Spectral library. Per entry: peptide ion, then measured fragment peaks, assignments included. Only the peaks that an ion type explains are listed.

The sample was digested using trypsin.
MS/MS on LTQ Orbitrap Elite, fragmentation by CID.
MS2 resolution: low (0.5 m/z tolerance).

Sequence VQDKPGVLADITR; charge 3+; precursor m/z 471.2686
228.12	7	b2
344.98	5	y6++
372.23	2	y3-NH3
389.38	6	y3
419.25	11	b8++
453.35	4	b4-H2O
454.75	6	b9++
504.28	22	y4
505.36	4	y4 iso1
512.52	5	b10++
575.39	27	y5
576.39	5	y5 iso1
593.02	100	y11++
657.12	31	y12++
688.44	4	y6
724.44	9	b7
837.48	3	b8
941.67	4	y9
Confidence: 0.99

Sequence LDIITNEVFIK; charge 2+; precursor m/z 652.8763
342.19	20	b3
407.24	12	y3
427.26	9	a4
455.20	10	b4
506.29	11	y4
529.85	12	y9-H2O++
538.73	27	y9++
635.20	23	y5
643.49	74	parent-H2O++
749.32	25	y6
850.46	100	y7
851.39	5	y7 iso1
898.57	7	b8
963.55	50	y8
1045.60	5	b9
1076.57	17	y9
1158.61	7	b10
Confidence: 0.99